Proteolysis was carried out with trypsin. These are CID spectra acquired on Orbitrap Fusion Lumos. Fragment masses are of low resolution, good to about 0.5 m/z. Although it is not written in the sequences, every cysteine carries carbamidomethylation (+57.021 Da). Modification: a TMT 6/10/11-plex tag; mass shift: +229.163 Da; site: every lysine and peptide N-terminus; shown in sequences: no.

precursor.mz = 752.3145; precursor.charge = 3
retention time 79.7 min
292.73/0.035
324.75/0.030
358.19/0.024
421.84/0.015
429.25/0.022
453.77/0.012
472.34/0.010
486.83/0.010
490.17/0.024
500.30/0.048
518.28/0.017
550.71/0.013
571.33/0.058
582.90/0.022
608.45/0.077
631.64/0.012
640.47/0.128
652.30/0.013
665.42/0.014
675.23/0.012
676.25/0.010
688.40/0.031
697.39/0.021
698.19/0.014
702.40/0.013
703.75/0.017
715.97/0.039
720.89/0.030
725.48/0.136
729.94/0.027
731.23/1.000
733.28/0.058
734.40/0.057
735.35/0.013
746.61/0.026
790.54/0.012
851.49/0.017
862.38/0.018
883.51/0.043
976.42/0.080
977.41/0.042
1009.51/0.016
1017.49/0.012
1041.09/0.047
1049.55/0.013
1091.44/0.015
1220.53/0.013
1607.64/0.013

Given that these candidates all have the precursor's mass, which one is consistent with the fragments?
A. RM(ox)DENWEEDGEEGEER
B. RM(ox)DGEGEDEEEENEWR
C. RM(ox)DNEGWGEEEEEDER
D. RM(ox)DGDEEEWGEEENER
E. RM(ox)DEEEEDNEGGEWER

Which one? E, RM(ox)DEEEEDNEGGEWER. How many b and y ions match? 8 for A, 8 for B, 5 for C, 9 for D and 18 for E.

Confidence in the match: 0.99
Annotated peaks: b(3)^2 = 324.75, a(1) = 358.19, y(3) = 490.17, b(7)^2 = 582.90, b(8)^2 = 640.47, b(9)-H2O^2 = 688.40, b(9)^2 = 697.39, y(12)-H2O^2 or y(12)-NH3^2 = 731.23, y(6) = 733.28, precursor-H2O^3 = 746.61, b(13)^2 = 883.51, y(8) or b(14)^2 = 976.42, b(15)^2 = 1041.09, y(9) = 1091.44, y(10) = 1220.53, y(13) = 1607.64